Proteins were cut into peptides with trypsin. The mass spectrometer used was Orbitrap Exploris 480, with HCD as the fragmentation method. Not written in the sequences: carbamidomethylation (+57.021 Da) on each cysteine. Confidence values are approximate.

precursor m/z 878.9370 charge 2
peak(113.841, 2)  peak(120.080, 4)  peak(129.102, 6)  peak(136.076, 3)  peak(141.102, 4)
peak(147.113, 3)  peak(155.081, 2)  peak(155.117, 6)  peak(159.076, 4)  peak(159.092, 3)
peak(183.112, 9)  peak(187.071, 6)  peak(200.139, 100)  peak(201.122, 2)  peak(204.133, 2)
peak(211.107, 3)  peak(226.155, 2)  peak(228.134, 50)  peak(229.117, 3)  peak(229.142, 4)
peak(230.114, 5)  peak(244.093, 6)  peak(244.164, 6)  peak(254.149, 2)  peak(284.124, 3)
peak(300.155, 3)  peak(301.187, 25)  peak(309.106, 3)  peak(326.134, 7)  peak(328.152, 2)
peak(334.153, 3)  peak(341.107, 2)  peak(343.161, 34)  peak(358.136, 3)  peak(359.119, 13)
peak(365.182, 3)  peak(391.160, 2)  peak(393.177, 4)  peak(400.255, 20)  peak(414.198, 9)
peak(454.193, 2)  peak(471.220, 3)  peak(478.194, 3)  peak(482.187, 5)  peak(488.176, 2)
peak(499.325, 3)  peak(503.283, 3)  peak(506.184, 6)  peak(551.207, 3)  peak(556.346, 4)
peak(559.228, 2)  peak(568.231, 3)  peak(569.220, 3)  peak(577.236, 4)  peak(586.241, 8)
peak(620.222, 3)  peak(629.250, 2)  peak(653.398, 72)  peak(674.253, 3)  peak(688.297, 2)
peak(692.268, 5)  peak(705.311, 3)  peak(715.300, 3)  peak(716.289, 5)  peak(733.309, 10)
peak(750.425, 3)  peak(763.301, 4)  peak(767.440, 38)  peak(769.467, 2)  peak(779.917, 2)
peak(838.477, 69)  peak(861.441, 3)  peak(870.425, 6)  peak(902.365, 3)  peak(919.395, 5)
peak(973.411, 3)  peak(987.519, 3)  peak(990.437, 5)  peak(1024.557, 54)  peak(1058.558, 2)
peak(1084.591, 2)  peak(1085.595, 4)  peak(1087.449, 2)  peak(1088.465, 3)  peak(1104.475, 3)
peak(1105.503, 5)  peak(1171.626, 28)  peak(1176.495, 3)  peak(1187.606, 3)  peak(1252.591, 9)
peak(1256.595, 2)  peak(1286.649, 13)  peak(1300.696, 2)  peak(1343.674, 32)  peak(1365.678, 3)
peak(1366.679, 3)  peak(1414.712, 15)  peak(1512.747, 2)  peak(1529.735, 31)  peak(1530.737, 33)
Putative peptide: NIDAGDFWANPGVVGPK
Reliability: confident
Not ruled out: nothing close
Formula: C80H117N21O24
Explained intensity: 82%
Backbone bonds with an ion: 15 of 16
Explained peaks: 200.14 a2+, 653.40 y7+, 838.48 y9+, 1024.56 y10+, 228.13 b2+, 767.44 y8+, 343.16 b3+, 1530.74 y15+ M+1, 1343.67 y13+, 1529.74 y15+, 1171.63 y11+, 301.19 y3+, 400.26 y4+, 1414.71 y14+, 1286.65 y12+, 359.12 internal-DAGD, 733.31 b7+, 414.20 b4+, 586.24 b6+, 326.13 b3-NH3+, 129.10 y1-H2O+, 187.07 internal-DA, 244.16 y2+, 870.43 precursor-NH3++, 244.09 internal-DAG, 919.40 b8+, 990.44 b9+, 716.29 b7-NH3+, 120.08 imm. F, 556.35 y6+, 471.22 b5+, 211.11 b2-NH3+, 300.16 internal-IDA, 715.30 b7-H2O+, 499.33 y5+, 902.37 b8-NH3+, 568.23 b6-H2O+, 159.09 imm. W, 334.15 internal-FW, 973.41 b9-NH3+, 569.22 b6-NH3+, 1104.48 b10+, 229.12 internal-ID, 147.11 y1+, 226.16 y2-H2O+, 254.15 internal-PGV, 454.19 b5-NH3+, 1087.45 b10-NH3+, 155.08 internal-PG, 391.16 internal-AGDF, 201.12 internal-ID-CO
Likely interfering peptide: TGAYIFDEQMVLNEK [z=2] - 159.08 b2+, 230.11 b3+, 393.18 b4+, 503.28 y4+, 1252.59 y10+, 1365.68 y11+